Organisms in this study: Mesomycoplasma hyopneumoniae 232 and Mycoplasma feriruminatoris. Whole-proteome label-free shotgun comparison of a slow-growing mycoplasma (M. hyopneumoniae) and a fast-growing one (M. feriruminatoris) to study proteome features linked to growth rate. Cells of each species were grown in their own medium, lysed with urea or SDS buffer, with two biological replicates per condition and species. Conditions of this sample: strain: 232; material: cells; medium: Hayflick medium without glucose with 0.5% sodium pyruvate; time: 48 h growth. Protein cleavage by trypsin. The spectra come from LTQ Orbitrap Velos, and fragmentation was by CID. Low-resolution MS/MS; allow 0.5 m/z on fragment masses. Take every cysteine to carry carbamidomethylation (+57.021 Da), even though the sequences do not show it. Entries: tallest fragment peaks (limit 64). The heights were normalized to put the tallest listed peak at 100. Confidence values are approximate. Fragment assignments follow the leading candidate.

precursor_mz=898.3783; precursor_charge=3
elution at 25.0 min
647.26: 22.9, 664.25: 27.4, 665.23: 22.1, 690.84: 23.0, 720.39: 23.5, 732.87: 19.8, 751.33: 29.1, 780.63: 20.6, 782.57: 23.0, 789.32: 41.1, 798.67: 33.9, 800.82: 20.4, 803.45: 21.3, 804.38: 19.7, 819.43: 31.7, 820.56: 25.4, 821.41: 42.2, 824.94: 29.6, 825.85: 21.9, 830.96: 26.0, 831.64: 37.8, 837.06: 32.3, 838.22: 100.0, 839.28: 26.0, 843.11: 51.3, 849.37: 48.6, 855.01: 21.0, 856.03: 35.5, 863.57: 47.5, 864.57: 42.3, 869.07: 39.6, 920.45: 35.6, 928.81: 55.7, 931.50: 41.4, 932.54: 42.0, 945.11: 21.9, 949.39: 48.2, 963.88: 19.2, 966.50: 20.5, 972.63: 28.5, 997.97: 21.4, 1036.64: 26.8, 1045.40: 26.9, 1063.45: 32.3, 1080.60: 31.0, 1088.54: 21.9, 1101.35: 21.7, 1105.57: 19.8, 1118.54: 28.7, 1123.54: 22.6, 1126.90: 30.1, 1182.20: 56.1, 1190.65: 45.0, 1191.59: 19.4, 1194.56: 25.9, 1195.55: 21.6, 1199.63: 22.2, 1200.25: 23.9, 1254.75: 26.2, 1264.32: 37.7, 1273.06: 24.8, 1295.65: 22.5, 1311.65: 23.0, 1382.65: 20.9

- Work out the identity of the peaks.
  647.26 y(6)-NH3 or b(13)-H2O^2, 664.25 y(6), 720.39 b(7), 751.33 y(7), 803.45 b(8)-H2O, 821.41 b(8), 838.22 y(8), 839.28 y(8) 13C, 928.81 b(18)^2, 949.39 b(9), 966.50 y(9), 1036.64 b(10), 1063.45 b(21)-H2O^2 or y(10)-NH3, 1080.60 y(10), 1101.35 b(22)^2, 1105.57 b(11)-H2O, 1123.54 b(11), 1194.56 y(11), 1195.55 y(11) 13C, 1199.63 b(24)-H2O^2, 1295.65 y(12), 1311.65 b(13), 1382.65 y(13)

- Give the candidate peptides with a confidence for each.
  TTTTNSNTQSSSTSTNNQSSNGSQQM
Assignment confidence: 99%

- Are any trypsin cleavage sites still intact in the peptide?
  The peptide contains none.

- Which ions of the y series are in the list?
  y6, y7, y8, y9, y10, y11, y12 and y13.